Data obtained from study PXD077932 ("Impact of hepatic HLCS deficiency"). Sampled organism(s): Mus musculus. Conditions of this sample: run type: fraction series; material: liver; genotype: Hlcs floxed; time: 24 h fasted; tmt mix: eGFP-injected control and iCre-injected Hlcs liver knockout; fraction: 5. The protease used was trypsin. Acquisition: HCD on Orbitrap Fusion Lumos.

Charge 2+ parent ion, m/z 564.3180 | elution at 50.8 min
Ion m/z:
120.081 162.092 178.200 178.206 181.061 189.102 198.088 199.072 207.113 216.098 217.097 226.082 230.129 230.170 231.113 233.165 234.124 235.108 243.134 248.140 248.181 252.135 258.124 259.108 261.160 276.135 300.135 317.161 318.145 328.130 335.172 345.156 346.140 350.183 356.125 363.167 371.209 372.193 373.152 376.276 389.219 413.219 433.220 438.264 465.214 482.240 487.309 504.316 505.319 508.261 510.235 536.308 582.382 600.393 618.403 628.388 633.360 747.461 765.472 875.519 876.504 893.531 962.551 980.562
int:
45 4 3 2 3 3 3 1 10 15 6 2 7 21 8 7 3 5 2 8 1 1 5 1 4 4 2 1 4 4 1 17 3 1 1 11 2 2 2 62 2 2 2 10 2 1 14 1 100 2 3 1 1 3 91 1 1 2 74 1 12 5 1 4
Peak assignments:
376.276,y1 +K(tmt)
505.319,y2 +E
618.403,y3 +L
765.472,y4 +F
893.531,y5 +Q
980.562,y6 +S
235.108,b2 +FS
363.167,b3 +Q
510.235,b4 +F
487.309,y2-H2O
600.393,y3-H2O
747.461,y4-H2O
875.519,y5-H2O
876.504,y5-NH3
438.264,y5-H2O 2+
962.551,y6-H2O
217.097,b2-H2O
345.156,b3-H2O
346.140,b3-NH3
207.113,a2
335.172,a3
482.240,a4
198.088,int SQ-H2O
216.098,int SQ
233.165,int FL-CO
243.134,int LE
248.140,int QF-CO
261.160,int FL
276.135,int QF
389.219,int QFL
120.081,immonium F
230.170,cleaved tag
Peptide call: FSQFLEK(tmt)
Confidence: secure
Modified residues: a TMT 6/10/11-plex tag on K7 | Theoretical neutral mass: 1126.6226 Da | Bond coverage: 6 of 6 | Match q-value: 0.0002 | Neutral mass: 1126.621 Da | Stretches of unproven order: none